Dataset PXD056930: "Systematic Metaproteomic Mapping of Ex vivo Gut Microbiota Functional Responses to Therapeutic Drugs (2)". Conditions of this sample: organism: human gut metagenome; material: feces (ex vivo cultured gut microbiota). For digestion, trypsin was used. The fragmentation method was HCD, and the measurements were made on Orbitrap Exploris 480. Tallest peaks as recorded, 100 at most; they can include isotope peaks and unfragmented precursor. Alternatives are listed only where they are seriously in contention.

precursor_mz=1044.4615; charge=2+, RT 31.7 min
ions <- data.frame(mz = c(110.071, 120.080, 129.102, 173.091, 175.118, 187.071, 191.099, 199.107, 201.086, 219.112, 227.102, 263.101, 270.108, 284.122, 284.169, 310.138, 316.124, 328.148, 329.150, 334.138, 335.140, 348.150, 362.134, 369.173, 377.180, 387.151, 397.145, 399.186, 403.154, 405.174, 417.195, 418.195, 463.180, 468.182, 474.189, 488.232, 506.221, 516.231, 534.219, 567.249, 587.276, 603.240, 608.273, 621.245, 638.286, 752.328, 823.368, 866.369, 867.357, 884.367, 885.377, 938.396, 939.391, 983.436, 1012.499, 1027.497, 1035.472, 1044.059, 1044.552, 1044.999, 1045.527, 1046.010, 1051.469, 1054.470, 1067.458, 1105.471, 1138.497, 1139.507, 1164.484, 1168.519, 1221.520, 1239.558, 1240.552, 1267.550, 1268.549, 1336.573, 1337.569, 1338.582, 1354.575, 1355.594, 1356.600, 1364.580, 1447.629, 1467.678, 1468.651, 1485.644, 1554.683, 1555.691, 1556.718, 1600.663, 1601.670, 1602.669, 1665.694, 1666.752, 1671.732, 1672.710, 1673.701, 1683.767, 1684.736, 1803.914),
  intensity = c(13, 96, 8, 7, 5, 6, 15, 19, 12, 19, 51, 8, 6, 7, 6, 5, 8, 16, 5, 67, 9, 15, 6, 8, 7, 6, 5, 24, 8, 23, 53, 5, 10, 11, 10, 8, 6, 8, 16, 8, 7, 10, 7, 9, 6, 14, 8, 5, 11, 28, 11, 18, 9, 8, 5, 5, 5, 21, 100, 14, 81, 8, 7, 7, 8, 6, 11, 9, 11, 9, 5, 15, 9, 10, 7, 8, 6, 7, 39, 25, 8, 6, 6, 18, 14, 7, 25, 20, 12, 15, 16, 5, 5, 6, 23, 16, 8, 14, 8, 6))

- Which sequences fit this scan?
  #1 ADFAESIDANAVHGSDAPETA (near certain)

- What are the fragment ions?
  110.07 -> Imm-H, 120.08 -> Imm-F, 173.09 -> y2-H2O, 187.07 -> b2, 191.10 -> y2, 199.11 -> internal PE-CO, 201.09 -> internal AE, 219.11 -> internal FA, 227.10 -> internal PE, 263.10 -> internal DF, 284.12 -> internal DAP, 310.14 -> internal PET-H2O, 316.12 -> b3-H2O, 328.15 -> internal PET, 329.15 -> internal PET 13C, 334.14 -> b3, 335.14 -> b3 13C, 348.15 -> internal FAE, 377.18 -> a4, 397.15 -> internal HGSD, 399.19 -> y4-H2O, 405.17 -> b4, 417.20 -> y4, 418.20 -> y4 13C, 463.18 -> internal DFAE, 488.23 -> y5, 506.22 -> a5, 534.22 -> b5, 603.24 -> b6-H2O, 621.25 -> b6, 866.37 -> y9-H2O, 884.37 -> y9, 885.38 -> y9 13C, 983.44 -> y10, 1035.47 -> precursor-H2O++, 1054.47 -> y11, 1105.47 -> b11, 1168.52 -> y12, 1221.52 -> y13-H2O, 1239.56 -> y13, 1240.55 -> y13 13C, 1336.57 -> y14-H2O, 1337.57 -> y14-H2O 13C, 1338.58 -> y14-H2O 13C2, 1354.58 -> y14, 1467.68 -> y15, 1468.65 -> b15-NH3, 1485.64 -> b15, 1554.68 -> y16, 1555.69 -> y16 13C, 1600.66 -> b16, 1601.67 -> b16 13C, 1602.67 -> b16 13C2, 1665.69 -> y17-H2O, 1671.73 -> b17, 1683.77 -> y17

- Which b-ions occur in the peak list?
  b2, b3, b4, b5, b6, b11, b15, b16 and b17.

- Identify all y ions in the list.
  y2, y4, y5, y9, y10, y11, y12, y13, y14, y15, y16 and y17.

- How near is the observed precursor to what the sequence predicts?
  Calculation gives m/z 1044.4613, hence an error of +0.2 ppm.